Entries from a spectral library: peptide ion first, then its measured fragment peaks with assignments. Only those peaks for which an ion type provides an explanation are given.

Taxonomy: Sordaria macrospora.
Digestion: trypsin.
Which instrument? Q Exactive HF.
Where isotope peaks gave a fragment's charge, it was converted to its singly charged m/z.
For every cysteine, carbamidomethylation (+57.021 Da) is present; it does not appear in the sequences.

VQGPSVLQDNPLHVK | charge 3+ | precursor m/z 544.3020
84.045 12 Q-NH3 immonium
84.082 13 K-NH3 immonium
86.097 100 L/I immonium
87.056 5 N immonium
101.072 13 Q immonium
110.072 20 H immonium
129.103 28 y(1)-H2O
130.087 9 y(1)-NH3
147.113 17 y(1)
211.108 11 b(2)-NH3
224.103 6 internal GPS-H2O
228.135 14 b(2)
242.115 7 internal GPS
246.183 5 y(2)
284.160 10 internal PSV
383.240 10 y(3)
593.379 13 y(5)
707.426 5 y(6)
822.448 9 y(7)
933.486 6 y(8)-NH3
950.509 6 y(8)
1063.590 8 y(9)
Match probability: 99%